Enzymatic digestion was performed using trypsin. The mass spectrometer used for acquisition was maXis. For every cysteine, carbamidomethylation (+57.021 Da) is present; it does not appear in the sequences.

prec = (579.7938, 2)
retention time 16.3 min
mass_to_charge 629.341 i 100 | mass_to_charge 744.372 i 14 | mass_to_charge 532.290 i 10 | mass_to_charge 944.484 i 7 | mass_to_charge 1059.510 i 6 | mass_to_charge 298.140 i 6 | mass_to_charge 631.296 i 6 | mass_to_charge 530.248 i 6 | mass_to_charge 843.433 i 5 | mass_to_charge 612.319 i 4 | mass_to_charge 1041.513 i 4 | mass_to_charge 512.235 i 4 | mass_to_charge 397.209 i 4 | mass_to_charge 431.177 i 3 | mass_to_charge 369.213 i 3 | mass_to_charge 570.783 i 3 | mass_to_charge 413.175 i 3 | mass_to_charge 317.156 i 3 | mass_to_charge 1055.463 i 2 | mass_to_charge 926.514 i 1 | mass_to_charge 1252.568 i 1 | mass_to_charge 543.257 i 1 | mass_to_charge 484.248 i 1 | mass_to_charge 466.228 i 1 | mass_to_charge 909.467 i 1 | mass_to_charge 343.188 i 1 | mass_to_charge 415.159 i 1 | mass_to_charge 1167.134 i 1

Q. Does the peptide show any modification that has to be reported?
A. Modifications to report: none.

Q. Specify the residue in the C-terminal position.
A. That is arginine (R).

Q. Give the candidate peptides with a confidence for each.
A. VDTVDPPYPR
Match confidence: 0.99
Runners-up: none

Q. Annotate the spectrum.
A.
mz,ion
532.290,y4
629.341,y5
744.372,y6
843.433,y7
944.484,y8
1059.510,y9
530.248,b5
612.319,y5-NH3
1041.513,y9-H2O
298.140,b3-H2O
397.209,b4-H2O
512.235,b5-H2O
570.783,parent-H2O++
431.177,internal-DTVD